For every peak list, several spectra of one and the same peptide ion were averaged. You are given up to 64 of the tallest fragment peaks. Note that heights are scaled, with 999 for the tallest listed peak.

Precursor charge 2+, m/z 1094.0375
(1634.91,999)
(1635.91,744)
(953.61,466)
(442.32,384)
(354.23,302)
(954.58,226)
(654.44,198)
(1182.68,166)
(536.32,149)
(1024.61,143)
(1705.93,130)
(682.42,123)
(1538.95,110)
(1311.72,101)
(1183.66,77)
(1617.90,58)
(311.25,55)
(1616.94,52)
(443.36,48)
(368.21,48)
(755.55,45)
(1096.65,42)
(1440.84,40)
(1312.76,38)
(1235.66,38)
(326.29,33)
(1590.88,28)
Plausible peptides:
1. PQQQAPPEESAAPTTPDVAPR - 99%
Mods: none
Chemical formula: C93H147N27O34
Matched intensity: 90%
Bond coverage: 11 of 20
What each peak is: {"1634.91": "y16+", "1635.91": "y16+ iso1", "953.61": "y9+", "442.32": "y4+", "354.23": "b3+", "954.58": "y9+ iso1", "654.44": "y6+", "1182.68": "y12+", "536.32": "b5-NH3+", "1024.61": "y10+", "1705.93": "y17+", "1311.72": "y13+", "1183.66": "y12+ iso1", "1617.90": "y16-NH3+", "1616.94": "y16-H2O+", "443.36": "y4+ iso1", "755.55": "y7+", "1440.84": "y14+", "1312.76": "y13+ iso1"}

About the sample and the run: The sample material stems from Zea mays. Peptide fragmentation: HCD. Fragment m/z values are accurate only to about 0.5.